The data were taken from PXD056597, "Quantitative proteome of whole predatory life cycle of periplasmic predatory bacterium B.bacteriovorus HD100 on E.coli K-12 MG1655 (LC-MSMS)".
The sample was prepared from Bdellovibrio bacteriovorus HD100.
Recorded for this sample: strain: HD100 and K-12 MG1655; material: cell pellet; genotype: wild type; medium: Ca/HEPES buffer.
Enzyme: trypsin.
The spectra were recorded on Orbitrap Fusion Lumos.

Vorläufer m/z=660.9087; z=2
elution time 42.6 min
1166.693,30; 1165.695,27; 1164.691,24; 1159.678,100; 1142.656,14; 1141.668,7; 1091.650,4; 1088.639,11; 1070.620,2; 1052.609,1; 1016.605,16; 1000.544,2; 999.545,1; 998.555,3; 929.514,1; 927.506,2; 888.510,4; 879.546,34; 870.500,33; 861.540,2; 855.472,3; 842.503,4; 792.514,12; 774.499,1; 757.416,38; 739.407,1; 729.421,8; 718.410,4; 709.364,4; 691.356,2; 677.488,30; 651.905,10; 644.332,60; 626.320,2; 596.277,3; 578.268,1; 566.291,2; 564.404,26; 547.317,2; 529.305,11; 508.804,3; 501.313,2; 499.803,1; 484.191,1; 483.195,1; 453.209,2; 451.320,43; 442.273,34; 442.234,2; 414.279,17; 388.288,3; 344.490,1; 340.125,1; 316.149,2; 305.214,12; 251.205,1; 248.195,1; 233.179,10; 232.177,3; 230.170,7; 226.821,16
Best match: [Acetyl]-MRRSALLK[TMTpro]
Posterior probability: 0.85
Elemental formula: C51[13C]7H106N16[15N]2O14S
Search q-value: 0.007
Source protein: Phosphonates-binding protein (B9G79_16810, A0A1Z3NCB8)
Position in protein: 1-8
Precursor neutral mass: 1319.803 Da
Annotated peaks: intact tag = 305.214; y1 = 451.320; y2 = 564.404; b5-H2O = 626.320; b5 = 644.332; precursor-H2O++ = 651.905; y3 = 677.488; a6 = 729.421; b6-H2O = 739.407; b6 = 757.416; a7 = 842.503; b7 = 870.500